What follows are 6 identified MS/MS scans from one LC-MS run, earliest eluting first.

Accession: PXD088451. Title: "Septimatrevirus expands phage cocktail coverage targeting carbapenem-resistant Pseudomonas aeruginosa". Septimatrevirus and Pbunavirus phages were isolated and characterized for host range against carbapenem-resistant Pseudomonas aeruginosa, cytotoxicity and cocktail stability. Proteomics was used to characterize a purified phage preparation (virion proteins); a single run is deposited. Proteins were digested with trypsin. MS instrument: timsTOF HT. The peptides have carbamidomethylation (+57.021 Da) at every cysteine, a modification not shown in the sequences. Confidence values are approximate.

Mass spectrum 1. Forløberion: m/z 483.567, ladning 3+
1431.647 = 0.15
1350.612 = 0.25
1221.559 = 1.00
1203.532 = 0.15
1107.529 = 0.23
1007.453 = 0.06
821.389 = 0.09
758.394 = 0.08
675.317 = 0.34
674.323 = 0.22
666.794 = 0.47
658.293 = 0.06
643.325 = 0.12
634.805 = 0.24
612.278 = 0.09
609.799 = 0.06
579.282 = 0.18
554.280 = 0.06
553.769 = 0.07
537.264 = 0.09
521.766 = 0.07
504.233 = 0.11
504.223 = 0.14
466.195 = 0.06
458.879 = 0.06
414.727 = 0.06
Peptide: VQDVDAFHDM[Oxidation]KK, probability 99%
Share of listed intensity explained: 59%
Fragment annotation:
  504.233 y8 2+
  521.766 y9-CH4SO 2+
  537.264 y4
  553.769 y9 2+
  666.794 y11-NH3 2+
  674.323 y5
  675.317 y11 2+
  821.389 y6
  1007.453 y8
  1203.532 y10-H2O
  1221.559 y10

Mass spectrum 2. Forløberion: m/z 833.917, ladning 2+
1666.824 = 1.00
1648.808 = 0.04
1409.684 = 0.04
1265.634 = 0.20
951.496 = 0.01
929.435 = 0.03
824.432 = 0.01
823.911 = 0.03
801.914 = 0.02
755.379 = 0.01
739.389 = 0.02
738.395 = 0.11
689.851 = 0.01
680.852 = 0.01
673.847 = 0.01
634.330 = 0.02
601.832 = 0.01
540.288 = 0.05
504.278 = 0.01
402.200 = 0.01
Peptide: ASVGSPPM[Oxidation]SVPHLDTR, probability 90%
Share of listed intensity explained: 85%
Fragment annotation:
  402.200 b5
  504.278 y4
  738.395 y6
  801.914 precursor-CH4SO 2+
  929.435 b10
  1265.634 y11
  1409.684 y13
  1666.824 precursor

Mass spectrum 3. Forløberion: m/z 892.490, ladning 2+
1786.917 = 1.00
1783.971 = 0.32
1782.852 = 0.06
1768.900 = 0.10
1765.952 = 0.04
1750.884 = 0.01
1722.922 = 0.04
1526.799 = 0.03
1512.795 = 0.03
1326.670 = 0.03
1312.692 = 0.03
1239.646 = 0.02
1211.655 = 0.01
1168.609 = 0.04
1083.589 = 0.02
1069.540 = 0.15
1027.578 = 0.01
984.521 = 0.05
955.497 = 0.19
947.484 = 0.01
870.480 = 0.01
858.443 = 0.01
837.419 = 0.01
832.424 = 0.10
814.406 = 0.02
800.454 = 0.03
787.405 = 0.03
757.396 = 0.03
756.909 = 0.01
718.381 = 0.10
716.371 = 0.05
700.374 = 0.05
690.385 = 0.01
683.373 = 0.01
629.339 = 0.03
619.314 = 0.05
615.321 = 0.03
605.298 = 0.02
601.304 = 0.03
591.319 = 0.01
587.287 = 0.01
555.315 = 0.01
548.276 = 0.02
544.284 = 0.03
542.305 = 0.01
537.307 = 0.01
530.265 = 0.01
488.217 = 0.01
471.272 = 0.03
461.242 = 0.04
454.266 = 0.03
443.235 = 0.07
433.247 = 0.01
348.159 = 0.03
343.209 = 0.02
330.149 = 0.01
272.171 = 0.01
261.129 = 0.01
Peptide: TGITVTQVNIQSAQAPR, probability 90%
Share of listed intensity explained: 22%
Fragment annotation:
  272.171 y2
  343.209 y3
  454.266 b5-H2O
  471.272 y4
  542.305 y5
  555.315 b6-H2O
  629.339 y6
  683.373 b7-H2O
  756.909 y14 2+
  757.396 y7
  800.454 b8
  870.480 y8
  984.521 y9
  1027.578 b10
  1083.589 y10
  1211.655 y11
  1312.692 y12
  1512.795 b15
  1783.971 precursor

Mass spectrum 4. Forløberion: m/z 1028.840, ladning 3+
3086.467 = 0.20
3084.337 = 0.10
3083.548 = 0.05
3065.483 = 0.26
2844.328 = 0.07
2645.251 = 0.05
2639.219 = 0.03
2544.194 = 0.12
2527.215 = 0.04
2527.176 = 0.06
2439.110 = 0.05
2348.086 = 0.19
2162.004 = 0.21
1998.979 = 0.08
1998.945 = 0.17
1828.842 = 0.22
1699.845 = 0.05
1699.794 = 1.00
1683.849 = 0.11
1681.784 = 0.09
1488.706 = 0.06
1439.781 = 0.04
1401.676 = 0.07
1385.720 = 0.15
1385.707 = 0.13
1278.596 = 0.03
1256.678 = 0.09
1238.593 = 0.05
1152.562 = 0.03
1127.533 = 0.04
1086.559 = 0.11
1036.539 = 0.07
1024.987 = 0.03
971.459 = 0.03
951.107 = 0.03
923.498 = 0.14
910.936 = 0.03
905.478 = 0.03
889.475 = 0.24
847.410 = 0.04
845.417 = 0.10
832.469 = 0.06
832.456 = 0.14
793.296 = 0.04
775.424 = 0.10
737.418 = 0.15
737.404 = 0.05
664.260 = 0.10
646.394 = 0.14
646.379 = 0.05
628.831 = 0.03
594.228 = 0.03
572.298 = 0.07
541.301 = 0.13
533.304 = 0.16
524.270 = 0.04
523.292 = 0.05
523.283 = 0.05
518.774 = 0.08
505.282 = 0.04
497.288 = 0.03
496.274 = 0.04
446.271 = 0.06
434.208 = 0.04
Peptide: QLPTTPVWYGLEPNSYSDFGGELSTVAR, probability 98%
Share of listed intensity explained: 71%
Fragment annotation:
  446.271 y4
  496.274 int. PTTPV
  518.774 y10 2+
  523.283 b5-H2O
  524.270 b5-NH3
  533.304 y5
  541.301 b5
  646.394 y6
  664.260 int. PNSYSD
  737.418 b7
  775.424 y7
  832.456 y8
  889.475 y9
  905.478 b8-H2O
  923.498 b8
  971.459 y18 2+
  1036.539 y10
  1086.559 b9
  1238.593 y12
  1256.678 b11
  1385.707 b12
  1401.676 y13
  1488.706 y14
  1681.784 y16-H2O
  1683.849 b15
  1699.794 y16
  1828.842 y17
  1998.945 y19
  2162.004 y20
  2348.086 y21
  2439.110 b22
  2527.176 y23-NH3
  2544.194 y23
  2639.219 b24
  2645.251 y24

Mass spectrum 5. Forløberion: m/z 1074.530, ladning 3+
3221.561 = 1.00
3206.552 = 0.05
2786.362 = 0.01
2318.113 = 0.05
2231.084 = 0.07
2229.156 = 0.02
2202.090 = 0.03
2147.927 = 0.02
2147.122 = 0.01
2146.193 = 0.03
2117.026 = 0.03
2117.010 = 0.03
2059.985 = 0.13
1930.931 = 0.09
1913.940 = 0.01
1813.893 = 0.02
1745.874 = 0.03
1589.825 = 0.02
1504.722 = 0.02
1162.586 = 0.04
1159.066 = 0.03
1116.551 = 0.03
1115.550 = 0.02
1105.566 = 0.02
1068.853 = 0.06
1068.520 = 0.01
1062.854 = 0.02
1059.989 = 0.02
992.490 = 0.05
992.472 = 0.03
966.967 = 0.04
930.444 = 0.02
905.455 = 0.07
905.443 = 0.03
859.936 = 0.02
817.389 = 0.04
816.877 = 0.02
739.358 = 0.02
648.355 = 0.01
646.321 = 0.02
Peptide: LEYFEAHPELFQQLNAEGLSPEQAFWK, probability 90%
Share of listed intensity explained: 75%
Fragment annotation:
  646.321 y11 2+
  816.877 b13 2+
  905.455 y7
  930.444 b15 2+
  992.490 y8
  1068.520 precursor-H2O 3+
  1068.853 precursor-NH3 3+
  1105.566 y9
  1115.550 b19 2+
  1159.066 b20 2+
  1162.586 y10
  1504.722 b12
  1589.825 y14
  1745.874 b14
  1913.940 b16-NH3
  1930.931 b16
  2059.985 b17
  2117.010 b18
  3221.561 precursor

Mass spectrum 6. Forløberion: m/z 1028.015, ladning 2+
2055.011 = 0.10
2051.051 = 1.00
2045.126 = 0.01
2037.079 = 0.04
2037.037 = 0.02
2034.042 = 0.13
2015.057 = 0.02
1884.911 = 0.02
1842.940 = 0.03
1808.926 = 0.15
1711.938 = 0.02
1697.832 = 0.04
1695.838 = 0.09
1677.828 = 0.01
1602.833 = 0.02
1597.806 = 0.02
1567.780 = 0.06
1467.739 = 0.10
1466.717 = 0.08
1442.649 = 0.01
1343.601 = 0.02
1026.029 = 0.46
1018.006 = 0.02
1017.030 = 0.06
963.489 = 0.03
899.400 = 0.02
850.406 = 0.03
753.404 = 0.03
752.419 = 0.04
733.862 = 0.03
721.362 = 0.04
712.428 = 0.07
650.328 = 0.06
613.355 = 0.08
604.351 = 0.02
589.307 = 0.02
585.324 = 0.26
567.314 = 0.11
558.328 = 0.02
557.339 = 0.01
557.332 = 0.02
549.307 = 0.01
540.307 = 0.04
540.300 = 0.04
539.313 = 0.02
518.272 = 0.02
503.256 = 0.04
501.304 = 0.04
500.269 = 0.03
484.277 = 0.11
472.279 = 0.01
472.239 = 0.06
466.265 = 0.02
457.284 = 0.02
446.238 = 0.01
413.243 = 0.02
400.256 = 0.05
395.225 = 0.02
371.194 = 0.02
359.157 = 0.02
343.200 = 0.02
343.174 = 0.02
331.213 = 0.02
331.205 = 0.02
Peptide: AVTDLLVSDLEYM[Oxidation]AGQWK, probability 90%
Share of listed intensity explained: 11%
Fragment annotation:
  472.279 a5
  500.269 b5
  518.272 y4
  589.307 y5
  613.355 b6
  712.428 b7
  899.400 y7
  1343.601 y11
  1442.649 y12
  1466.717 b13
  1884.911 y16
  2055.011 precursor